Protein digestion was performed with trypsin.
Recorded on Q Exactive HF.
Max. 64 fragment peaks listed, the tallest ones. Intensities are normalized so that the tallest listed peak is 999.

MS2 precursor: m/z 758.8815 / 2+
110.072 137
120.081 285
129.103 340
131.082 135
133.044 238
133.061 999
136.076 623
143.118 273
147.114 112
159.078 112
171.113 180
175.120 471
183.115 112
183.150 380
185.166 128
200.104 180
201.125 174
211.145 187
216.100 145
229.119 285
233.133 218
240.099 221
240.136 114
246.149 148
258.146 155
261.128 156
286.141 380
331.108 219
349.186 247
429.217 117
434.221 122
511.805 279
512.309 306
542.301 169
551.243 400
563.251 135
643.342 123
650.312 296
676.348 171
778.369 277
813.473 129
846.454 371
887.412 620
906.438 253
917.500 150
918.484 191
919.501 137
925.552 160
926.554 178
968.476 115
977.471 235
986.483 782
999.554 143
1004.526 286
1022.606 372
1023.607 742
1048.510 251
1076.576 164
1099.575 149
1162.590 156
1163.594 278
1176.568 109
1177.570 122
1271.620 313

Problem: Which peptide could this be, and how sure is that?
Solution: KANDITDEVLDGLN
Probability correct: 99%

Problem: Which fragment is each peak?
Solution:
133.061,y1+
183.115,b2-NH3+
229.119,y2-NH3+
246.149,y2+
286.141,y3-NH3+
429.217,b4+
542.301,b5+
643.342,b6+
887.412,b8+
968.476,b9-H2O+
986.483,b9+
1099.575,b10+
1271.620,b12+

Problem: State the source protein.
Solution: Laminin subunit alpha-3 (LAMA3, Q16787), residues 2294 to 2307.

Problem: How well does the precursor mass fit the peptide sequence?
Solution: By calculation the m/z is 758.8781, which means an error of +4.5 ppm.

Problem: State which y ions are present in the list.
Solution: y1 and y2.

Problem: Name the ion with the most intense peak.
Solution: Identity of m/z 133.061: y1+ - the last residue (N), charge 1+.